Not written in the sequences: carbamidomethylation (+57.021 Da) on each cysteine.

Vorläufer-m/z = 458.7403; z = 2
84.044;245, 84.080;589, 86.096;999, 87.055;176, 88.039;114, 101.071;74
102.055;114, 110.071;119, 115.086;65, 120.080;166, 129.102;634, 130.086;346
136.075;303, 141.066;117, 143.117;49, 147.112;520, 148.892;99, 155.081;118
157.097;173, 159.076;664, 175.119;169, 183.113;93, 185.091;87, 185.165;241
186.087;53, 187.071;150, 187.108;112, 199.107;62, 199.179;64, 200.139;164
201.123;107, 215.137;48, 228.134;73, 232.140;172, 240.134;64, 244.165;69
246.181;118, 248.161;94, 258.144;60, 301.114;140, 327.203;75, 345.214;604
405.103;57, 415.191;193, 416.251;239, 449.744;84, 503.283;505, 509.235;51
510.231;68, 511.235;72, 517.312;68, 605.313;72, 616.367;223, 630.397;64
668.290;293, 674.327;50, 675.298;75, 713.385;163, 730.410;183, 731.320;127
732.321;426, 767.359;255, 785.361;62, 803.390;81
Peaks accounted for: 147.112 y1 +K, 248.161 y2 +T, 345.214 y3 +P, 416.251 y4 +A, 503.283 y5 +S, 616.367 y6 +L, 730.410 y7 +N, 187.071 b2 +DA, 301.114 b3 +N, 129.102 y1-H2O, 130.086 y1-NH3, 327.203 y3-H2O, 713.385 y7-NH3, 88.039 a1, 159.076 a2, 183.113 int. LS-H2O, 186.087 int. AN, 199.107 int. PT, 200.139 int. NL-CO, 201.123 int. LS, 228.134 int. NL, 84.080 imm K-NH3, 86.096 imm L/I, 87.055 imm N
Suggested sequence: DANLSAPTK
Posterior probability: 0.99
Alternative assignments: none in contention
PTMs: none; Molecular formula: C38H65N11O15; Mass error: -0.1 ppm; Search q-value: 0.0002; From protein: Uncharacterized protein (KIW84_063770, A0A9D5A780); Organism: Pisum sativum; Neutral mass: 915.466 Da; Residues the ladder does not order: D1-A2

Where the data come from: The sample was obtained from Lathyrus oleraceus. The sample: material: chloroplast membrane fraction; extract: sucrose gradient membrane fraction, in-gel tryptic digest. Proteins were cut into peptides with trypsin. For these measurements the instrument was Orbitrap Eclipse.